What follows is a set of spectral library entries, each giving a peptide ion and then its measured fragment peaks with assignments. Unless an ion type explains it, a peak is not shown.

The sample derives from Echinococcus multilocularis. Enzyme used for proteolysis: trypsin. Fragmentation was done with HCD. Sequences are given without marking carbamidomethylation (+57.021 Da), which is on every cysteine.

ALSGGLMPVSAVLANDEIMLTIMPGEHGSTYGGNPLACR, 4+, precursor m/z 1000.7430
[328.1694,17](MPV internal)  [346.1800,10](MLT internal)  [355.1952,10](PVSA internal)
[359.1202,13](NDE internal)  [386.2036,12](b5)  [421.1843,9](PGEH internal)
[441.2537,14](LMPV internal)  [454.2667,18](PVSAV internal)  [602.3345,9](a7)
[612.3181,15](b7-H2O)  [616.3236,20](y5)  [630.3281,34](b7)
[695.3159,15](y13^2+)  [787.3825,8](y7)  [826.4456,9](b9)
[827.8768,10](y16-H2O^2+)  [836.8791,100](y16^2+)  [844.4054,23](y8)
[902.3987,45](y17^2+)  [958.9412,11](y18^2+)  [984.5178,14](b11)
[1007.4739,16](y9)  [1009.4650,27](y19^2+)  [1066.0051,17](y20^2+)
[1083.5857,22](b12)  [1108.5170,11](y10)  [1131.5342,17](y21^2+)
[1195.5450,12](y11)  [1252.5757,39](y12)  [1389.6344,13](y13)
[1672.7477,39](y16)
Confidence in the match: almost certain, 98%